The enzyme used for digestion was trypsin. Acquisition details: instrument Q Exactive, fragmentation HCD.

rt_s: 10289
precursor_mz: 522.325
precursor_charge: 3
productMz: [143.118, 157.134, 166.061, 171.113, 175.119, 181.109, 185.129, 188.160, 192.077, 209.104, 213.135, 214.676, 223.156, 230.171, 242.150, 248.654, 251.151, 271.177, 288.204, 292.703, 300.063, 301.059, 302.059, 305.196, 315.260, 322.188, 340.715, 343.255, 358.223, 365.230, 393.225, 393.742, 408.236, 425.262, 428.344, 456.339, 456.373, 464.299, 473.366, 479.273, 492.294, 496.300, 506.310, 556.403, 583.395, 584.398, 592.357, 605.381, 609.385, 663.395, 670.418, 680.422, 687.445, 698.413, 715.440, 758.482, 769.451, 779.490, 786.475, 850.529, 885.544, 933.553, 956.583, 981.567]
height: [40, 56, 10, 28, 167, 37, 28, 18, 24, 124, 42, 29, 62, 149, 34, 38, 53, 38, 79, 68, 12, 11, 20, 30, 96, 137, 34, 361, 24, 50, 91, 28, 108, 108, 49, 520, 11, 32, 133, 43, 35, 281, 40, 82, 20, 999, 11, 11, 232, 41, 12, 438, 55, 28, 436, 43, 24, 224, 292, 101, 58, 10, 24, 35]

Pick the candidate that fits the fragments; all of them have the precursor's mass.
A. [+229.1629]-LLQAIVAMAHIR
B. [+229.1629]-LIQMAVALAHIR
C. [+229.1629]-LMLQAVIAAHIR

B, that is, [+229.1629]-LIQMAVALAHIR. Matches among the b and y ions: 10 for A, 20 for B and 14 for C.

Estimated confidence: almost certain
Ion assignments: internal AV-CO = 143.118; internal AL-CO = 157.134; internal AV = 171.113; y1 = 175.119; internal AH-CO = 181.109; internal AL = 185.129; internal AH = 209.104; y3++ = 213.135; internal HI-CO = 223.156; cleaved tag = 230.171; internal IQ = 242.150; y4++ = 248.654; internal HI = 251.151; y2-NH3 = 271.177; y2 = 288.204; y5++ = 305.196; a1 = 315.260; internal LAH = 322.188; y6++ = 340.715; b1 = 343.255; internal ALAH = 393.225; y3-NH3 = 408.236; y3 = 425.262; a2 = 428.344; b2 = 456.339; y4-NH3 = 479.273; y4 = 496.300; a3 = 556.403; b3 = 584.398; y5-NH3 = 592.357; y5 = 609.385; y6-NH3 = 663.395; y6 = 680.422; a4 = 687.445; b4-NH3 = 698.413; b4 = 715.440; a5 = 758.482; b5-NH3 = 769.451; y7 = 779.490; b5 = 786.475; y8 = 850.529; b6 = 885.544; b7 = 956.583; y9 = 981.567